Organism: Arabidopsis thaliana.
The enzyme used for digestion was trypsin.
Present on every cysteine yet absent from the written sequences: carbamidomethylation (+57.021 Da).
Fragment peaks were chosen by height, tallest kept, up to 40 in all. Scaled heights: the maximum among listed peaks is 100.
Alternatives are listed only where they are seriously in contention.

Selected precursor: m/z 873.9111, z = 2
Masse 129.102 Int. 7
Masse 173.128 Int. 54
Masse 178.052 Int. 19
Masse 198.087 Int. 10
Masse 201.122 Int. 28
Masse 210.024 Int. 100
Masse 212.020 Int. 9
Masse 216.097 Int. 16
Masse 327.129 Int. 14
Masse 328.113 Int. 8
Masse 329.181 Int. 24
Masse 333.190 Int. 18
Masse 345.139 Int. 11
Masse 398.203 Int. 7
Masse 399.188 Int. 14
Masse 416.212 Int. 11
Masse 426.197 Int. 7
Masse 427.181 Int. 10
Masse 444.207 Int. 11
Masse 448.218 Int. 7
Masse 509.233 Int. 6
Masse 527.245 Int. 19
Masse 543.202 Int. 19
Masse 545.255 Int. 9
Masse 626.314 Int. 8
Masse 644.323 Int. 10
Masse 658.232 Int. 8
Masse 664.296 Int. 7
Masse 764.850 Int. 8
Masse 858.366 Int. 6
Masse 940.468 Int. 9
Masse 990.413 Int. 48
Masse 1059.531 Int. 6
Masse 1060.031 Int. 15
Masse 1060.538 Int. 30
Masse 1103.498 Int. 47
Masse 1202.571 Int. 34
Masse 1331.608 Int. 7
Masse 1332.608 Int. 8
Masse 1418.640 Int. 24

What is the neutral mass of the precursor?
From (m/z − 1.00728) × 2 we get 1745.808 Da.

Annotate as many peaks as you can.
173.128  a2
990.413  y8
1103.498  y9
1202.571  y10
201.122  b2
1418.640  y12
329.181  b3
527.245  b5-H2O
543.202  internal PNSED
333.190  y2
216.097  internal QS
399.188  b4-NH3
327.129  internal DPN
416.212  b4
444.207  internal VQSE
345.139  internal QSE
198.087  internal QS-H2O
644.323  b6
545.255  b5
764.850  y13-H2O++
626.314  b6-H2O
1332.608  y11 iso1
448.218  y3
129.102  y1-H2O
664.296  y5
1331.608  y11
398.203  b4-H2O
858.366  y7-NH3

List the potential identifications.
* TVQSEVIDPNSEDWK 99%

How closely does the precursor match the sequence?
The error is -1.8 ppm relative to the theoretical m/z of 873.9127.

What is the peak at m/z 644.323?
The peak at m/z 644.323 is assigned to b6, which represents the first 6 residues (TVQSEV), charge 1+.

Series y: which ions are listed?
y2, y3, y5, y8, y9, y10, y11 and y12.

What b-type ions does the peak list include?
b2, b3, b4, b5 and b6.